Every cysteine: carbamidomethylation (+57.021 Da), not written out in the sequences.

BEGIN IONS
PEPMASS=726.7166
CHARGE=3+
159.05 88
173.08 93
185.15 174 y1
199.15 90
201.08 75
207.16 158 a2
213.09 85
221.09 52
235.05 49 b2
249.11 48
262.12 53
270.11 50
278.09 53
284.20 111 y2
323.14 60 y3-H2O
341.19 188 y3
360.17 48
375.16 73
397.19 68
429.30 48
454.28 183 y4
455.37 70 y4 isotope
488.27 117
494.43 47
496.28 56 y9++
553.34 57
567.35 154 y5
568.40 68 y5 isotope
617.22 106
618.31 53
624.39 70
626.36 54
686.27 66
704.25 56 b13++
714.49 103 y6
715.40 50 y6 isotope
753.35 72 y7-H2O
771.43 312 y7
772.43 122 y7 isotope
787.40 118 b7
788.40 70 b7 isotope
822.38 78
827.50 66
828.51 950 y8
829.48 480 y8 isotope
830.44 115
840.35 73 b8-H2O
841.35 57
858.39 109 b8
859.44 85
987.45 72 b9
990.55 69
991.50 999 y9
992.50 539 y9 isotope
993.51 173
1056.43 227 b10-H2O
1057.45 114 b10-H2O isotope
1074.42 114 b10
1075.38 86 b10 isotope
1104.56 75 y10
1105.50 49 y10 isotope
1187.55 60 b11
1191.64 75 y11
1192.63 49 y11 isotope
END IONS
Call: SFK[+8.0142]PDFGAESIYGGFLLGVR[+10.0083] [99%]
Share of listed intensity explained: 75%; Bonds covered: 14 of 19; Protein match: Coatomer subunit beta' (COPB2, P35606); Location: 423-442; Neutral mass: 2177.128 Da

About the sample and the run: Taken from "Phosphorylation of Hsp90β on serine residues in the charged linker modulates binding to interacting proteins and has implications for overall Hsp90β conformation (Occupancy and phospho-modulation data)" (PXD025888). Sample: Homo sapiens. MS instrument: Orbitrap Fusion. Fragment masses are of low resolution, good to about 0.5 m/z.